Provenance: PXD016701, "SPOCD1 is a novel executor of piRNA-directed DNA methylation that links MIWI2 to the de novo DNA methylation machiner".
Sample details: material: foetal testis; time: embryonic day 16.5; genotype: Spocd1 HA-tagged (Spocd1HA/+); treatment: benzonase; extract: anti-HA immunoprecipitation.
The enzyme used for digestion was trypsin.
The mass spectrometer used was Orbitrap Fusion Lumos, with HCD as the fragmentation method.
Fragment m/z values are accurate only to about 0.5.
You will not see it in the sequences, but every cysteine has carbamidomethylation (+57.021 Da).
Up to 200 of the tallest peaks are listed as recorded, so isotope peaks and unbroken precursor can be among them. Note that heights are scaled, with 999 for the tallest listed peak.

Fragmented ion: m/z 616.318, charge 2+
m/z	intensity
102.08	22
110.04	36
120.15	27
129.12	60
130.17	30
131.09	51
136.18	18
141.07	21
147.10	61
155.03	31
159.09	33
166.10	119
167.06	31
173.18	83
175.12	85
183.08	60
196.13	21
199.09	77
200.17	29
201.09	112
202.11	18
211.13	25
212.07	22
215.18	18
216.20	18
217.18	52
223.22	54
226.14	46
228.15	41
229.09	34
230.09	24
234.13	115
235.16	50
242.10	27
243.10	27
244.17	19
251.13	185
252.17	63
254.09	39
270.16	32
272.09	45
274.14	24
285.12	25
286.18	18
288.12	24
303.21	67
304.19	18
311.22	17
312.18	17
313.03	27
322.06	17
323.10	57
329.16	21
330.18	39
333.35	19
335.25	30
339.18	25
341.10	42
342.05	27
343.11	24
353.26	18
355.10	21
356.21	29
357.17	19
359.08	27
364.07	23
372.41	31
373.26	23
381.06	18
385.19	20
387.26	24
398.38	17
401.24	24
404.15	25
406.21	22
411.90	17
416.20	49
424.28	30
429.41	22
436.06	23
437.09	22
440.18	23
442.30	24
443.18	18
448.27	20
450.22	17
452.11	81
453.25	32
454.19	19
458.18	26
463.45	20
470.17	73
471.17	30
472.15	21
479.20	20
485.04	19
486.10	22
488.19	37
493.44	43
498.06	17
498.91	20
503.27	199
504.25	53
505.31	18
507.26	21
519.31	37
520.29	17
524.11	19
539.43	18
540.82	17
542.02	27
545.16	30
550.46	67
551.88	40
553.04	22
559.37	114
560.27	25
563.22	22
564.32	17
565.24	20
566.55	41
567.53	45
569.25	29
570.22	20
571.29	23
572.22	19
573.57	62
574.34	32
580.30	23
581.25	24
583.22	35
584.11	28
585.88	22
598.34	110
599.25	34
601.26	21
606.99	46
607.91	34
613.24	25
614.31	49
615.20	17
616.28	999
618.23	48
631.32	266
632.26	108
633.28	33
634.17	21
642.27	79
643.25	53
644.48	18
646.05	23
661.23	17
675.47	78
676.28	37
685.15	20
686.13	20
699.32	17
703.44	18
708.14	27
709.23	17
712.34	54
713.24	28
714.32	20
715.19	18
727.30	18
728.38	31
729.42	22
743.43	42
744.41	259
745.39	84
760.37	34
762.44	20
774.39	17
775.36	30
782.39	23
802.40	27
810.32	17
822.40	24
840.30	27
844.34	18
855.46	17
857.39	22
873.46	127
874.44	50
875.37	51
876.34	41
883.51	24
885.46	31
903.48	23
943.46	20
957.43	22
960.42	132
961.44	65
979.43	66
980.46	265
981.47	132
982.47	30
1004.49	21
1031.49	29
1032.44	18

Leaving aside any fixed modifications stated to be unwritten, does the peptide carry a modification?
No.

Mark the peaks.
y1 +R at 175.12; y2 +Q at 303.21; y3 +I at 416.20; y4 +S at 503.27; y5 +Q at 631.32; y6 +L at 744.41; y7 +E at 873.46; y8 +S at 960.42; y9 +A at 1031.49; b2 +EA at 201.09; b3 +A at 272.09; b4 +S at 359.08; b5 +E at 488.19; b6 +L at 601.26; y2-H2O at 285.12; y7-H2O at 855.46; y8-NH3 at 943.46; b2-H2O at 183.08; b3-H2O at 254.09; b4-H2O at 341.10; b5-H2O at 470.17; b6-H2O at 583.22; b7-NH3 at 712.34; a1 at 102.08; a2 at 173.18; b5-H2O iso1 at 471.17; y4 iso1 at 504.25; y5 iso1 at 632.26; b7-NH3 iso1 at 713.24; y6 iso1 at 745.39; y7 iso1 at 874.44; y8 iso1 at 961.44; y9 iso1 at 1032.44

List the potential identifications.
EAASELQSIQR
Conf.: 99%

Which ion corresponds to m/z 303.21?
The signal at m/z 303.21 is annotated y2: the last 2 residues (QR), charge 1+.

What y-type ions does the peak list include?
y1, y2, y3, y4, y5, y6, y7, y8 and y9.

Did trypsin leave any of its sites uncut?
No.

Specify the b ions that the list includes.
b2, b3, b4, b5 and b6.